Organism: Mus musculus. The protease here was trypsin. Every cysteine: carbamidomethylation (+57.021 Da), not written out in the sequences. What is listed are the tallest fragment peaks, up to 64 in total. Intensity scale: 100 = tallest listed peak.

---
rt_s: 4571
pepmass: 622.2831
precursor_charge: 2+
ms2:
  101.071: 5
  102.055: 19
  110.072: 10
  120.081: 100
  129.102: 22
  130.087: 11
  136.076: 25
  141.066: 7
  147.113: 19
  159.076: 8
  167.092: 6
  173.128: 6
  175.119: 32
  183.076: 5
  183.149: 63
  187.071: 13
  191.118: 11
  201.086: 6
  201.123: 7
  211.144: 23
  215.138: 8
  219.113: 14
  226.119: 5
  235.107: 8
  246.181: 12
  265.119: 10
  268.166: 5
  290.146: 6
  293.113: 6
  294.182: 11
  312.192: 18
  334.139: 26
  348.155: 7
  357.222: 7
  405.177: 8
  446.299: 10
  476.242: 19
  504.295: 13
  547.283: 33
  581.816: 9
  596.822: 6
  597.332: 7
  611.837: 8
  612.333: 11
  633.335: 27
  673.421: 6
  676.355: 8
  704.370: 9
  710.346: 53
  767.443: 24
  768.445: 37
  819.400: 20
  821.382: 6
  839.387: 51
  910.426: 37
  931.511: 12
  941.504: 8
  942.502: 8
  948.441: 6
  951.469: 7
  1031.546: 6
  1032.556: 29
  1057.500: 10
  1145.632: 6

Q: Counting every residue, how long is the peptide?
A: The peptide has 11 residues.

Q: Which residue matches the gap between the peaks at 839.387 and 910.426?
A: The separation is 71.039, consistent with alanine (A) at residue mass 71.037.

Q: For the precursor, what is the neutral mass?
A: It comes to 1242.552 Da, via (m/z − 1.00728) × 2.

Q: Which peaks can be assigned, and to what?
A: 175.119 y1, 290.146 y2, 476.242 y4, 547.283 y5, 710.346 y6, 839.387 y7, 910.426 y8, 1057.500 y9, 187.071 b2, 334.139 b3, 405.177 b4, 821.382 y7-H2O, 159.076 a2, 183.076 int. AE-H2O, 191.118 int. FA-CO, 201.086 int. AE, 219.113 int. FA, 235.107 int. YA, 265.119 int. EY-CO, 293.113 int. EY, 348.155 int. FAE, 102.055 imm E, 120.081 imm F, 136.076 imm Y

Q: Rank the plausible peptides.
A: ADFAEYASVDR
Match probability: 99%
Also possible: -
Apparently also in the isolation window: RVTFEADENENITVVK, 3+, precursor 621.99. Ions: 147.113 y1, 246.181 y2, 357.222 b3, 446.299 y4, 504.295 b4, 633.335 b5, 673.421 y6, 704.370 b6, 819.400 b7, 948.441 b8